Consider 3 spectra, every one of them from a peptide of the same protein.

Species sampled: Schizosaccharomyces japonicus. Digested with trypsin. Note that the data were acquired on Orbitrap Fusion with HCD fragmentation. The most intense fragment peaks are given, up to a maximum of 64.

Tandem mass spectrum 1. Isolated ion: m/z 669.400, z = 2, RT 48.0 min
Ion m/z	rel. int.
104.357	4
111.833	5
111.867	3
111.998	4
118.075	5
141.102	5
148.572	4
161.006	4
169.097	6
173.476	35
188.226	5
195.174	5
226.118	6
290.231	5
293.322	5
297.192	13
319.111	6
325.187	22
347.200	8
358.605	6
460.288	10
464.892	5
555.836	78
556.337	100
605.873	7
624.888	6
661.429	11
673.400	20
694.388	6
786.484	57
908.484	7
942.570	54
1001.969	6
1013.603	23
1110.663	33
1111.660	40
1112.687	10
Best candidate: AGVPAGVINVITAR (confidence 99%)
Annotated peaks: 141.102 [int. PA-CO], 169.097 [int. PA], 226.118 [int. PAG], 297.192 [a(4)], 325.187 [b(4)], 347.200 [y(3)], 460.288 [y(4)], 555.836 [y(11)++], 556.337 [y(11)++ isotope], 673.400 [y(6)], 786.484 [y(7)], 942.570 [y(9)], 1013.603 [y(10)], 1110.663 [y(11)], 1111.660 [y(11) isotope]

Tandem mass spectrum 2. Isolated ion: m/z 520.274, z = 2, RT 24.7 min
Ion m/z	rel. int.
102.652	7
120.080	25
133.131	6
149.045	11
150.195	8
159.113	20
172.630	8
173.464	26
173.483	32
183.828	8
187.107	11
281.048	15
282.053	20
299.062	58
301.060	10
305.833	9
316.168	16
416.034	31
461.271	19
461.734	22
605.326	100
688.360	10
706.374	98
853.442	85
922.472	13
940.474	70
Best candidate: VSFTGSTGVGK (confidence 99%)
Annotated peaks: 120.080 [F immonium], 159.113 [a(2)], 187.107 [b(2)], 316.168 [b(3)-H2O], 461.271 [y(5)], 461.734 [y(10)-H2O++], 605.326 [y(7)], 688.360 [y(8)-H2O], 706.374 [y(8)], 853.442 [y(9)], 922.472 [y(10)-H2O], 940.474 [y(10)]

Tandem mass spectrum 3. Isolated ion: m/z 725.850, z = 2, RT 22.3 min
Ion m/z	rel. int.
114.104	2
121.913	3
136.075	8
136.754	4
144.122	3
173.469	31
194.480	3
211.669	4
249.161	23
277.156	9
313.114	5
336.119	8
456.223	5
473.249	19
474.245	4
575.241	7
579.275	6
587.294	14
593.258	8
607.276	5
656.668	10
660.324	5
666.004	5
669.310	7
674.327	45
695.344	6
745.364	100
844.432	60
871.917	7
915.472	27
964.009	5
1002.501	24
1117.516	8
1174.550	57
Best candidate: IYGDSAVASNPSNR (confidence 99%)
Annotated peaks: 136.075 [Y immonium], 249.161 [a(2)], 277.156 [b(2)], 336.119 [int. YGD], 456.223 [y(4)-NH3], 473.249 [y(4)], 587.294 [y(5)], 607.276 [b(6)], 669.310 [y(13)++], 674.327 [y(6)], 745.364 [y(7)], 844.432 [y(8)], 915.472 [y(9)], 1002.501 [y(10)], 1174.550 [y(12)]

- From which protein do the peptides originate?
  Succinate-semialdehyde dehydrogenase (ssd1, B6K3V2).

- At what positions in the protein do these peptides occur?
  IYGDSAVASNPSNR (216-229), AGVPAGVINVITAR (289-302), VSFTGSTGVGK (320-330).

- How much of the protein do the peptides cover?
  Covered: 39 of 575 residues = 7%.